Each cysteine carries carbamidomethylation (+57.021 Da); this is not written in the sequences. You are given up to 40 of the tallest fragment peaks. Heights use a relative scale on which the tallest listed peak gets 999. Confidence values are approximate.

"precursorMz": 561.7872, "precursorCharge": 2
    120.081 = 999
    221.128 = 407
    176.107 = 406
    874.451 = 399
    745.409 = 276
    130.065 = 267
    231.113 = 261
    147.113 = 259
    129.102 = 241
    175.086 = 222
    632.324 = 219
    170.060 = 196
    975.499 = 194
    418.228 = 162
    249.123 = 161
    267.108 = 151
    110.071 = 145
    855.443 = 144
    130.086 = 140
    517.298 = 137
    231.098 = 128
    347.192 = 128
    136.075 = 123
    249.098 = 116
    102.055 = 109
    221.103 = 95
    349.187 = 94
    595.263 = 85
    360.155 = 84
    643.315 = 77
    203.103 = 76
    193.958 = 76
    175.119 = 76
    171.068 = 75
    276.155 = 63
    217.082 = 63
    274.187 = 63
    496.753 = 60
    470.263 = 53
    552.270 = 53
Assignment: FTELDVAAEK
Reliability: 99%
Alternatives: n/a
PTMs: none
Monoisotopic mass: 1121.5605 Da
Bond coverage: 9 of 9
Order not fixed by the main ion series: none
Ions assigned: {"102.06": "Imm-E", "120.08": "Imm-F", "129.10": "y1-H2O", "130.09": "y1-NH3", "147.11": "y1", "203.10": "int(TE-CO)", "221.13": "a2", "231.10": "int(TE)", "231.11": "b2-H2O", "249.12": "b2", "276.16": "y2", "347.19": "y3", "360.16": "b3-H2O", "418.23": "y4", "517.30": "y5", "632.32": "y6", "745.41": "y7", "874.45": "y8", "975.50": "y9"}

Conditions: The sample was prepared from Homo sapiens. Conditions of this sample: extract: depleted plasma, basic reversed-phase peptide fraction; fraction: 3. These are HCD spectra.